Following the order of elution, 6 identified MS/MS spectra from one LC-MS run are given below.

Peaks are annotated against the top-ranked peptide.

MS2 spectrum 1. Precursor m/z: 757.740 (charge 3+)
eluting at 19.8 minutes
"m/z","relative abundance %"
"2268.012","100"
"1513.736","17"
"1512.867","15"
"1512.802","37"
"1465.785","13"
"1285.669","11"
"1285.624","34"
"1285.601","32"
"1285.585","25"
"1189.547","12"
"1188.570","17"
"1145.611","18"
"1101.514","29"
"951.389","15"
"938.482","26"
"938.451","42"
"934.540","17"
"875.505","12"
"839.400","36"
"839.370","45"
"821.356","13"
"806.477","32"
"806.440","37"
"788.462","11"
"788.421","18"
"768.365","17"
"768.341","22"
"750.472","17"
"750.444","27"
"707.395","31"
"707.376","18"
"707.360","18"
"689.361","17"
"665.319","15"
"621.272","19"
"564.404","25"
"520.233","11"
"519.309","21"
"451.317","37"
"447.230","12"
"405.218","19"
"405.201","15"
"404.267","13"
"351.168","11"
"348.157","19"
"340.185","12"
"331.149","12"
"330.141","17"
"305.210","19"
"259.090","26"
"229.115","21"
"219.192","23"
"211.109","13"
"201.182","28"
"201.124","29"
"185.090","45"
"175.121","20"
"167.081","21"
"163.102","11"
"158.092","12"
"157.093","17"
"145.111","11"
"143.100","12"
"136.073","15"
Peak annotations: y1 451.317, y2 564.404, y4 750.472, y10 1465.785, b2 519.309, b4 707.395
Best hit: [iTRAQ8plex]-VDTSVPIEQTM[Oxidation]GELK[iTRAQ8plex]
Estimated probability: 90%

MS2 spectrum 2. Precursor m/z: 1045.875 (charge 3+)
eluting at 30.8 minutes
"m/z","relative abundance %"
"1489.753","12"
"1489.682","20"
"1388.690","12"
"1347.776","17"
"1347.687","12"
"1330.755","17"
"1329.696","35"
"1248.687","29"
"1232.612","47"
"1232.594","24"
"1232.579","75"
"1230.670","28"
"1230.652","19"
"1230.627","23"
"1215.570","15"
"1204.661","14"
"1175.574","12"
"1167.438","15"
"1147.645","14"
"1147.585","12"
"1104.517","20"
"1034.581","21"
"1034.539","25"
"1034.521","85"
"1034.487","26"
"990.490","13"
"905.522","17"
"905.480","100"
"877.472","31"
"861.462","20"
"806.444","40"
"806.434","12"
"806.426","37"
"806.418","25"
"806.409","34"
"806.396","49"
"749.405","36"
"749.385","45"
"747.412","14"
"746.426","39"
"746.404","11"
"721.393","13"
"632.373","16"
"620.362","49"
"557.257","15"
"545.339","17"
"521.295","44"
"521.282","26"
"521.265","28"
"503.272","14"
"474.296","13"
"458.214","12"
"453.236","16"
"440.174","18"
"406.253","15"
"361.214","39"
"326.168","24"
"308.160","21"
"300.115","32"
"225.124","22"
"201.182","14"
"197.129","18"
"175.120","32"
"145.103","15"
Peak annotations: y1 175.120, y3 361.214, y4 474.296, y5 545.339, y6 632.373, y7 746.426, y9 990.490, y10 1104.517, y11 1175.574, y12 1232.579, y14 1388.690, y15 1489.753, b1 406.253, b2 521.282, b3 620.362, b4 749.405, b5 806.418, b6 905.480, b7 1034.539, b9 1248.687, y12-NH3 1215.570, b2-H2O 503.272, b9-H2O 1230.652, b10-H2O 1329.696, int. VP 197.129, int. PSDTGV 557.257
Best hit: [iTRAQ8plex]-TDVEGVEITVPSDTGVGANEDNSAISVR
Estimated probability: 99%

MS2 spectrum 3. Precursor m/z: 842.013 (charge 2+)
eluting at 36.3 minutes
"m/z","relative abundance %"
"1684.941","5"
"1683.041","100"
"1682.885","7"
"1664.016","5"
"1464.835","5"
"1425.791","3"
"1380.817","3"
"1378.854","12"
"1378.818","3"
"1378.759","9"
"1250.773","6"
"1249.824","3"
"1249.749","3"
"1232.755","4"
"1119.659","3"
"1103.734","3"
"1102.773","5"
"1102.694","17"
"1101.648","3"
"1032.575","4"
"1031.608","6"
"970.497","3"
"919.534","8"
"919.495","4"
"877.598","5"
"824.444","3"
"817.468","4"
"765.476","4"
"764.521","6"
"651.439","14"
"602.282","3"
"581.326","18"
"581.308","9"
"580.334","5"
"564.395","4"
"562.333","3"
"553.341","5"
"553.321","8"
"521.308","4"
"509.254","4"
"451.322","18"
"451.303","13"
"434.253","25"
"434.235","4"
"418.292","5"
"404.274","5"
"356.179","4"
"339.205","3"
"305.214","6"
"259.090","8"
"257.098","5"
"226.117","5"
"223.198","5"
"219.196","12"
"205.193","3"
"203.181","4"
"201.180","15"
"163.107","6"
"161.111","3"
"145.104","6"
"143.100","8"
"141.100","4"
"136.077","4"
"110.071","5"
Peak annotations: y1 451.322, y2 564.395, y3 651.439, y4 764.521, y5 877.598, y7 1102.694, b1 434.253, b2 581.326, b5 919.534, y8-NH3 1232.755, a2 553.321, precursor 1683.041, int. PQL 339.205, intact tag 305.214
Best hit: [iTRAQ8plex]-EFPQLLSIK[iTRAQ8plex]
Estimated probability: 99%

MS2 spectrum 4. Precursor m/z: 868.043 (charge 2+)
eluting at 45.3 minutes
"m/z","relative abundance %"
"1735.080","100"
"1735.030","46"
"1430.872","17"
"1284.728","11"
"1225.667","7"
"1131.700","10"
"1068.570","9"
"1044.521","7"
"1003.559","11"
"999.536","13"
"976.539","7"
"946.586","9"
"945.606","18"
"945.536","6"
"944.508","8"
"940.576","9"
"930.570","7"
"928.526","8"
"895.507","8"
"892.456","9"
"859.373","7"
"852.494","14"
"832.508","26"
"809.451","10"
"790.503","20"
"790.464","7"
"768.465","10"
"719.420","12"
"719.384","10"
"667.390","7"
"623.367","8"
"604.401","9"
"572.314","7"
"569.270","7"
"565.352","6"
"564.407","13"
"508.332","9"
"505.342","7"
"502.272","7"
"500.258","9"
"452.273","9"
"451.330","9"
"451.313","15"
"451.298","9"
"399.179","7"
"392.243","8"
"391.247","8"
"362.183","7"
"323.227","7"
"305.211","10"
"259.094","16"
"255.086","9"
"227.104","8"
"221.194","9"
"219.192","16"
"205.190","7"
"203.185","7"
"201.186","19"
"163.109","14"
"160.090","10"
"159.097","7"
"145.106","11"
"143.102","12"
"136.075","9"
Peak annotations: y1 451.313, y2 564.407, y4 790.503, y7 1131.700, b1 392.243, b3 604.401, b4 719.420, b5 832.508, b6 945.606
Best hit: [iTRAQ8plex]-SLVDLLPEIK[iTRAQ8plex]
Estimated probability: 99%

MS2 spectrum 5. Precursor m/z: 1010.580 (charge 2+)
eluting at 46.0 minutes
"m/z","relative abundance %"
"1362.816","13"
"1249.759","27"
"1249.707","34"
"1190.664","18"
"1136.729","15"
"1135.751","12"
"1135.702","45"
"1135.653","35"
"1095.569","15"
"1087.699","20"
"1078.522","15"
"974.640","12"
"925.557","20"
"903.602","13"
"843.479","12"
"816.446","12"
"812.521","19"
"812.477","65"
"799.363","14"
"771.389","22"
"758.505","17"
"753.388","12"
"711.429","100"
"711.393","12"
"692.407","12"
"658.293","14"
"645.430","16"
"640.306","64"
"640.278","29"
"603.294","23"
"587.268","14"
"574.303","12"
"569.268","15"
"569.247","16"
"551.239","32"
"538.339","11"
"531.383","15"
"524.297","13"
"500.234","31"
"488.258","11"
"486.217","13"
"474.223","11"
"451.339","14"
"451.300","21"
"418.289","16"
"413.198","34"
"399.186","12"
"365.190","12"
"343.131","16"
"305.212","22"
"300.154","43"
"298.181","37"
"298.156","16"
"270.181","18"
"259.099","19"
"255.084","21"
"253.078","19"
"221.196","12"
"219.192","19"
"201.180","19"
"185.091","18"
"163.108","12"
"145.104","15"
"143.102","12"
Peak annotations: y3 711.429, y4 812.477, y5 925.557, y7 1135.702, y8 1249.759, y9 1362.816, b2 185.091, b3 298.181, b4 413.198, b5 500.234, b6 587.268, b7 658.293, b8 771.389, b11 1095.569, b6-H2O 569.247, b7-H2O 640.306, b8-H2O 753.388, b11-NH3 1078.522, b12-H2O 1190.664, a3 270.181, int. ALD 300.154, intact tag 305.212
Best hit: [Acetyl]-AALDSSAINPLLTPYK[iTRAQ8plex]
Estimated probability: 99%

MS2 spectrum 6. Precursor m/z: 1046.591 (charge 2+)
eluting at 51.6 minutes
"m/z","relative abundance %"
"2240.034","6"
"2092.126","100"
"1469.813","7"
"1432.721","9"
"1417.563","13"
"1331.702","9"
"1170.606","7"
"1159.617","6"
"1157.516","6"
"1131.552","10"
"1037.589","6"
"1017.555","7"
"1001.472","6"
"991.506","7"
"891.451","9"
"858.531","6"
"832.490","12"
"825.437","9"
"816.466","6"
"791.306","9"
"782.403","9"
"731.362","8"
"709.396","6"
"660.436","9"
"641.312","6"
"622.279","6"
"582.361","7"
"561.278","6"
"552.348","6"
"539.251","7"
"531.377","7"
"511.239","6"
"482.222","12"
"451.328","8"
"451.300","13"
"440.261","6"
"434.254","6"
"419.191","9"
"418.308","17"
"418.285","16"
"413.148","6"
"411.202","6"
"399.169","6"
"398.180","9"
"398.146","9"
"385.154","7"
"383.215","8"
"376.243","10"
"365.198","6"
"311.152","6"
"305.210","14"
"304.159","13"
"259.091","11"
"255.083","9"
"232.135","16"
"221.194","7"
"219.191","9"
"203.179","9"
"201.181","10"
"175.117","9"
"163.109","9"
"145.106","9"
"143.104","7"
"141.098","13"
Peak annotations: y1 175.117, y2 232.135, y7 731.362, y9 991.506, y11 1159.617, y13 1331.702, y14 1432.721, b1 418.285, b2 531.377, b3 660.436, b5 832.490, precursor-H2O++ 1037.589, intact tag 305.210
Best hit: [iTRAQ8plex]-LIETATAPIFAVDVDGR
Estimated probability: 90%

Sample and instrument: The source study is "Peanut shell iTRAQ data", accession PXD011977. organism=Arachis hypogaea. The sample: run type: fraction series; material: shell; extract: high-pH reversed-phase peptide fraction; itraq channels: mixed treatment conditions. Digestion enzyme: trypsin. Measured on TripleTOF 5600.